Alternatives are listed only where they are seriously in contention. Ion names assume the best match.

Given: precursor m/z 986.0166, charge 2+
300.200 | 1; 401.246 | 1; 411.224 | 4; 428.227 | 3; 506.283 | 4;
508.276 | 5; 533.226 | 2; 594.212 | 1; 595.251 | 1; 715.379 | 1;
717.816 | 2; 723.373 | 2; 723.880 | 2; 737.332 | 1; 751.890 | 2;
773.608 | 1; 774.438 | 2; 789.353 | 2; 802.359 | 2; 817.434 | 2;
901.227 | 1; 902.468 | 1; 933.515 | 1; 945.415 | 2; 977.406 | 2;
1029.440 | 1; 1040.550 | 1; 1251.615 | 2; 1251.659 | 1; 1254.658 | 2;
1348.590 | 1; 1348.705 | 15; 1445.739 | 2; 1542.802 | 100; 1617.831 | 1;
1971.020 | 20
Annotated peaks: 715.38: y9; 1251.66: y15; 1348.71: y16; 1445.74: y17; 723.37: y17^2+; 1542.80: y18; 817.43: b8; 428.23: y5-NH3; 411.22: b4-H2O; 508.28: b5-H2O; 1971.02: parent; 723.88: y17^2+ 13C
Best hit: LESVPPPPPSPSAAAAGAAGAR (prob. 0.90)
Chemical formula: C86H139N25O28; Error: -1.8 ppm; Bond coverage: 6 of 21; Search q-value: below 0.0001; Species: Homo sapiens; Order not shown by the fragments: L1-V4, P9-A13, A14-R22

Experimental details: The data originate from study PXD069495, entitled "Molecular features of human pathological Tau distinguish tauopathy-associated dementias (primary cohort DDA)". The specimen is from Homo sapiens. Sample conditions: material: cerebral cortex; clinical group: chronic traumatic encephalopathy; extract: sarkosyl-insoluble fraction. Protein cleavage by trypsin. MS/MS acquired on timsTOF Pro.